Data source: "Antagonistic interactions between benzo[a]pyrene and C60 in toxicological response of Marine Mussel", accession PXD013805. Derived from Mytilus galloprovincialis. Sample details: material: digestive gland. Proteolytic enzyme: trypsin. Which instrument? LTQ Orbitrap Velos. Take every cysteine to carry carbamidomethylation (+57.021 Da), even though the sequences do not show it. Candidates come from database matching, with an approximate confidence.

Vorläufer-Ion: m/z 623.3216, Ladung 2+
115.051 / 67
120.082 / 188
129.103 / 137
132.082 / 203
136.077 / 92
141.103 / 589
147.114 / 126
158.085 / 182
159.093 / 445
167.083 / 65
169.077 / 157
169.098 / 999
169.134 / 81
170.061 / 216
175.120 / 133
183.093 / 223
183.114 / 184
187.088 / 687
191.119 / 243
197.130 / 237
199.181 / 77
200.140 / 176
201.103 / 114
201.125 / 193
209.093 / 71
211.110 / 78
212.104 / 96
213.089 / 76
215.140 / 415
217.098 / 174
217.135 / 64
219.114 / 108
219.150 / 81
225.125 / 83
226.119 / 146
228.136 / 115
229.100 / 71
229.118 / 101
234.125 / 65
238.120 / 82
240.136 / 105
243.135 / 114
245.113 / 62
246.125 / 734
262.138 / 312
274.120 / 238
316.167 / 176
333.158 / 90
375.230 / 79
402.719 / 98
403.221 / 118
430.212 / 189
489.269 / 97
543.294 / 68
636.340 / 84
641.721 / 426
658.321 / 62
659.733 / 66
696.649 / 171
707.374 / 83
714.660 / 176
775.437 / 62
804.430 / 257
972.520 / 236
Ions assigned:
| m/z | ion |
|---|---|
| 120.082 | immonium F |
| 129.103 | y1-18 |
| 147.114 | y1 |
| 159.093 | immonium W |
| 240.136 | int(APA) |
| 245.113 | y2-17 |
| 246.125 | a2 |
| 262.138 | y2 |
| 274.120 | b2 |
| 316.167 | int(PAF) |
| 333.158 | int(AFN) |
| 375.230 | y3 |
| 402.719 | y7^2+ |
| 430.212 | int(PAFN) |
| 489.269 | y4 |
| 543.294 | int(PAFNL) |
| 636.340 | y5 |
| 658.321 | int(PAFNLD) |
| 707.374 | y6 |
| 804.430 | y7 |
| 972.520 | y9 |
Interpretation: SWPAPAFNLDK - 0.98
Modified residues: none; Elemental formula: C59H84N14O16; Share of listed intensity explained: 33%; Bonds covered: 8 of 10; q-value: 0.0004; Protein: Acyl-coenzyme A oxidase (MGAL_10B014494, A0A8B6F498); Protein positions: 53-63; Protein's organism: Mytilus galloprovincialis; Observed mass: 1244.629 Da; Stretches of unproven order: S1-W2, P3-A4